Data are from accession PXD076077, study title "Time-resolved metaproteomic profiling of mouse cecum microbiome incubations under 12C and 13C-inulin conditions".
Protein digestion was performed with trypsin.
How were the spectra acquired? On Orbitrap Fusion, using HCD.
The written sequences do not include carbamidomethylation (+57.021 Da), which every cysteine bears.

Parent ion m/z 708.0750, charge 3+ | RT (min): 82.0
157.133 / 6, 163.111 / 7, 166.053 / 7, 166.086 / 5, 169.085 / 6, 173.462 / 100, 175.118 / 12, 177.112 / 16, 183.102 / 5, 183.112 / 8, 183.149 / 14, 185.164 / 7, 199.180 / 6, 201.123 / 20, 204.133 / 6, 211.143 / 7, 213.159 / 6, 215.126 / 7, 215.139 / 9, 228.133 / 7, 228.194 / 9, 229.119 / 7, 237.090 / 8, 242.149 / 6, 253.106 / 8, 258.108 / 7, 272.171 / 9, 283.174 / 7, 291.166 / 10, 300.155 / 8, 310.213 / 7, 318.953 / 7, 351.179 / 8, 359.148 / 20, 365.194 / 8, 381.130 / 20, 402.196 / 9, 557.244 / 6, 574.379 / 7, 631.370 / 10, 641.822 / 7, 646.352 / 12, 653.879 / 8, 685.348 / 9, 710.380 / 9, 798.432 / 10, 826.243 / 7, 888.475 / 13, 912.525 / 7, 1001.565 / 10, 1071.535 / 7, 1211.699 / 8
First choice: ISNIQEILPLLEQIVQSGK
ID confidence: confident
Could also be: -
Calculated mass: 2121.2045 Da
Precursor error: -0.6 ppm
Explained intensity: 20%
Bonds covered: 9 of 18
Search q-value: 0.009
Assignments: 204.13 y2 | 291.17 y3 | 631.37 y6 | 888.48 y8 | 1001.57 y9 | 1211.70 y11 | 201.12 b2 | 685.35 b6 | 798.43 b7 | 402.20 y4-NH3 | 183.11 b2-H2O